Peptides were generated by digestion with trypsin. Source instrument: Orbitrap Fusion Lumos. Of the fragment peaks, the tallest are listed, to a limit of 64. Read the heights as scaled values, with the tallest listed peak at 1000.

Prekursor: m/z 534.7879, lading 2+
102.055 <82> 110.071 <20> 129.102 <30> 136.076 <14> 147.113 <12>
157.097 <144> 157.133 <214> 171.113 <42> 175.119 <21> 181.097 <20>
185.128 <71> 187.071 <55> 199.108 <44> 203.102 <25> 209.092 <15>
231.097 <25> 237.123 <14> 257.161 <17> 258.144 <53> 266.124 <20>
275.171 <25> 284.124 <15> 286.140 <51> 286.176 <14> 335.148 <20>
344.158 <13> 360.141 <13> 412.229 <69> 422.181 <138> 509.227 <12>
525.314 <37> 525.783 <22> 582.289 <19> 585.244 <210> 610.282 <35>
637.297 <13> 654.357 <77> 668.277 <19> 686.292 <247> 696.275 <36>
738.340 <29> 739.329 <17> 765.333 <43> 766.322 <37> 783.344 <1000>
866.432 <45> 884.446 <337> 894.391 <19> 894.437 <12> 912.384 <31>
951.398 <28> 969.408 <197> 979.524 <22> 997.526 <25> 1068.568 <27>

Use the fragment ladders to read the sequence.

Precursor at m/z 534.7879 and 2+, hence neutral mass 1067.561 Da.

We read the y series from the C-terminus, starting from water plus a proton (19.018):
y1 147.113: +128.095 = K
y2 275.171: +128.058 = Q
y3 412.229: +137.058 = H
y4 525.314: +113.085 = L/I
y5 654.357: +129.043 = E
y7 884.446: +230.089 = maybe E + T, or M + V; order not shown
y8 997.526: +113.080 = L/I
Difference between MH+ and the last y ion: 71.04 = A

In the b series, reading runs from the N-terminus and begins at a proton (1.007):
b2 185.128: +184.121 = maybe A + L/I; order not shown
b3 286.176: +101.048 = T

b 286.176 plus y 654.357 differs from the neutral mass plus two protons by 129.04 = E

The peptide that matches is ALTEELHQK, with a calculated mass of 1067.561 Da. These steps cannot tell L from I.

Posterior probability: 99%
What each peak is: 102.055 (imm. E), 110.071 (imm. H), 129.102 (y1-H2O), 147.113 (y1), 157.133 (a2), 185.128 (b2), 257.161 (y2-H2O), 258.144 (y2-NH3), 275.171 (y2), 286.176 (b3), 360.141 (int. TEE), 412.229 (y3), 525.314 (y4), 525.783 (prec-H2O^2), 654.357 (y5), 866.432 (y7-H2O), 884.446 (y7), 979.524 (y8-H2O), 997.526 (y8), 1068.568 (prec)